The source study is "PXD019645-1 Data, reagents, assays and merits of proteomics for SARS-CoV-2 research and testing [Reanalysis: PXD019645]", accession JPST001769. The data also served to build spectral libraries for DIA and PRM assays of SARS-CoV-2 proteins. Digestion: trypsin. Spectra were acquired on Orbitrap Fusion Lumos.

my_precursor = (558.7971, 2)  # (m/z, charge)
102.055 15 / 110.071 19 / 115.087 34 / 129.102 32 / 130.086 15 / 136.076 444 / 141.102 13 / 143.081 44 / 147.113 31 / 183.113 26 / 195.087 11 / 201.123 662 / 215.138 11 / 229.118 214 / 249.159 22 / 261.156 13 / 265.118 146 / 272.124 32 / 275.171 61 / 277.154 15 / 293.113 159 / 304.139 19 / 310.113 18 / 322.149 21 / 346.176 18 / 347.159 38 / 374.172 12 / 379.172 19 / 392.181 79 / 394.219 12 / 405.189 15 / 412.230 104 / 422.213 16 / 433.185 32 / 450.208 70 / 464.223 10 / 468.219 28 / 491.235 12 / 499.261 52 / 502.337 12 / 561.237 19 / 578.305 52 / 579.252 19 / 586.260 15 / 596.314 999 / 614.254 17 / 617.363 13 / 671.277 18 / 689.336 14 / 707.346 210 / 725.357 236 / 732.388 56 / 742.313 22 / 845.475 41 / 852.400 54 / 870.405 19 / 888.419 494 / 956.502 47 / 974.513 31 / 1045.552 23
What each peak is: imm(E) at 102.055; a2 at 115.087; y1-H2O at 129.102; y1-NH3 at 130.086; b2 at 143.081; y1 at 147.113; y2 at 261.156; b3 at 272.124; y4 at 502.337; y5 at 617.363; y6 at 732.388; y7 at 845.475; y8-H2O at 956.502; y8 at 974.513; y9 at 1045.552
Rank 1: AAEIDDKLNK
Certainty: good
Calculated mass: 1115.5823 Da
Mass error: -2.3 ppm
Share of listed intensity explained: 9%
Measured neutral mass: 1115.580 Da
Order taken from the database: K7-L8